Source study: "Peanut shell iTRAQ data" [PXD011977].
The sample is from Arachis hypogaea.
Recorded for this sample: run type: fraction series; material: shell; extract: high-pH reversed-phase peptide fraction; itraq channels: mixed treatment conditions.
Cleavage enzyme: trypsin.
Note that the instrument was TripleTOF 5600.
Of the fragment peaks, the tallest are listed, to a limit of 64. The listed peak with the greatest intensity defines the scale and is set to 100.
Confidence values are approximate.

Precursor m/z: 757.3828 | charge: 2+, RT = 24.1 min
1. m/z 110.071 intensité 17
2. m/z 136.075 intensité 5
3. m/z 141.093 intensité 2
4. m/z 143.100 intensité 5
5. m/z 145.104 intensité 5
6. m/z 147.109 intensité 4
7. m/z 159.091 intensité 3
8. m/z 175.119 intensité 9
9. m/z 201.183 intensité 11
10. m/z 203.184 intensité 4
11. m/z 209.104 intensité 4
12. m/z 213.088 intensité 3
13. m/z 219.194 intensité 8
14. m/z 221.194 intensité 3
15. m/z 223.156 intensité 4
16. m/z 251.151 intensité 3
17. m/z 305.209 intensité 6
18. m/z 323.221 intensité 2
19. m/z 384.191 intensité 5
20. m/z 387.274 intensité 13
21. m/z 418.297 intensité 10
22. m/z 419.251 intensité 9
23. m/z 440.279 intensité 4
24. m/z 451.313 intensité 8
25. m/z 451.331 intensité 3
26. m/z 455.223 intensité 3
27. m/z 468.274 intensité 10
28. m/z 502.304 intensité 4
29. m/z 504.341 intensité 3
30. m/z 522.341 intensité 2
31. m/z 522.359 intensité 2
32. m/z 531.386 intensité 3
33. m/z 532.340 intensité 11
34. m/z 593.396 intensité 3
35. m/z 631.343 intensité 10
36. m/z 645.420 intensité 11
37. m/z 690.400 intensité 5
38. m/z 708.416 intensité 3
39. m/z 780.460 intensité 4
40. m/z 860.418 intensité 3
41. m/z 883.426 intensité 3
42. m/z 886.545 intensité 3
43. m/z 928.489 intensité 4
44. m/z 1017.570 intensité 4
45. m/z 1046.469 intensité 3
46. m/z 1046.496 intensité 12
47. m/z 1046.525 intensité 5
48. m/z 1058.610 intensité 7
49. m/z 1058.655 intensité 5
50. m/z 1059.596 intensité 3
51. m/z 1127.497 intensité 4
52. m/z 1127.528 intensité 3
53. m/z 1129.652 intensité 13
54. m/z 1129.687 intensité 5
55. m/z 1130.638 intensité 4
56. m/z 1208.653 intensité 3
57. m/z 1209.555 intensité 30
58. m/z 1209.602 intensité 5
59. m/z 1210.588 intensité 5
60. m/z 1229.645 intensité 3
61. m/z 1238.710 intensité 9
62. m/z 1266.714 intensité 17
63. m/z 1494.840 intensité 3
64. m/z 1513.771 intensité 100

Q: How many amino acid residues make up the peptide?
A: It has 9 residues.

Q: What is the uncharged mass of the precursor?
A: The expression (m/z − 1.00728) × 2 evaluates to 1512.751 Da.

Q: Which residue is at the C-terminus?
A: R (arginine).

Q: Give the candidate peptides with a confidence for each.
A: (+304.21)-YWNDEDVLR (very strong, 99%)

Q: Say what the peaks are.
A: 136.075 imm(Y), 159.091 imm(W), 175.119 y1, 387.274 y3, 440.279 a1, 468.274 b1, 502.304 y4, 631.343 y5, 860.418 y7, 883.426 b4, 1046.496 y8, 1127.497 b6, 1209.555 b7-NH3, 1513.771 parent

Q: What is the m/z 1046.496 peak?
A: It is y8 at m/z 1046.496: the last 8 residues (WNDEDVLR), charge 1+.